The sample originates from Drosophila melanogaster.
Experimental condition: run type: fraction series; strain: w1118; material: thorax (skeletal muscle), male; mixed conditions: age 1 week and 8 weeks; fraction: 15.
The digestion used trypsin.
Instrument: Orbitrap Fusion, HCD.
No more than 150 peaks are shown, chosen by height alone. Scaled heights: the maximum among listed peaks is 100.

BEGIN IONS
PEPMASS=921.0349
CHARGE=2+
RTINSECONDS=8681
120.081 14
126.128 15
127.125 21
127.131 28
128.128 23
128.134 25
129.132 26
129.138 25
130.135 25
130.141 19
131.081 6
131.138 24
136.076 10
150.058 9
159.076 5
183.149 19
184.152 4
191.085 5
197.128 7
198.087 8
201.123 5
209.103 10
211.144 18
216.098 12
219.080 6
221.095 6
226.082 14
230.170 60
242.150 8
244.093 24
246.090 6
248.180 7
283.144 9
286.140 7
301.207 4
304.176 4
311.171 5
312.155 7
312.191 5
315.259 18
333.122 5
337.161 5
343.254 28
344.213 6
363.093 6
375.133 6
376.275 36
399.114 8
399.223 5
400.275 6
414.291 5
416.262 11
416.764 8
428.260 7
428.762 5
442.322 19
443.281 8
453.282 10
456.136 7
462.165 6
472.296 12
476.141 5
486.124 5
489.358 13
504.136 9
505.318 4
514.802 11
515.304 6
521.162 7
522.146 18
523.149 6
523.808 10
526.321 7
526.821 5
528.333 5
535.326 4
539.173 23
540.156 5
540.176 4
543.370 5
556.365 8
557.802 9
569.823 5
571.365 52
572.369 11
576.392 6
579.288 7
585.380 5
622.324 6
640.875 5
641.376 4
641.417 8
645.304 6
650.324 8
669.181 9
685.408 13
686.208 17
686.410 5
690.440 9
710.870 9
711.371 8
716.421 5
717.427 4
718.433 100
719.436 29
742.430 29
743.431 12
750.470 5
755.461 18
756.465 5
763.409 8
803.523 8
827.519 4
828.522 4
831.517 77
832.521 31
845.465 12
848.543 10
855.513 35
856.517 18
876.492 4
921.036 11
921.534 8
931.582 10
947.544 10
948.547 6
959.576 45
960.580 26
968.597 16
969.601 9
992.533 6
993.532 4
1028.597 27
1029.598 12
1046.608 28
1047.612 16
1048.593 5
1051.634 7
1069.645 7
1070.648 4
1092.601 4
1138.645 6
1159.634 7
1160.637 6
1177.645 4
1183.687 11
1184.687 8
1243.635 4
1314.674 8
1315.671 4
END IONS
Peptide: [+229.1629]-IEIMEFVNFLK[+229.1629]
Chance of being right: 0.90
Other possibilities: nothing close
Modified residues: a TMT 6/10/11-plex tag on the N-terminus and a TMT 6/10/11-plex tag on K11; Calculated mass: 1840.0574 Da; Backbone bonds with an ion: 9 of 10; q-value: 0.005; From protein: AFG3 like matrix AAA peptidase subunit 2, isoform A (Afg3l2, Q8T4G5); Location: 338-348; Protein's organism: Drosophila melanogaster; Observed mass: 1840.055 Da
Assignments: {"120.081": "imm F", "126.128": "tag reporter", "127.125": "tag reporter", "127.131": "tag reporter", "128.128": "tag reporter", "128.134": "tag reporter", "129.132": "tag reporter", "129.138": "tag reporter", "130.135": "tag reporter", "130.141": "tag reporter", "131.138": "tag reporter", "230.170": "intact tag", "315.259": "a1", "343.254": "b1", "376.275": "y1", "472.296": "b2", "489.358": "y2", "585.380": "b3", "716.421": "b4", "717.427": "b4 iso1", "750.470": "y4", "845.465": "b5", "921.036": "precursor++", "921.534": "precursor++ iso1", "992.533": "b6", "993.532": "b6 iso1"}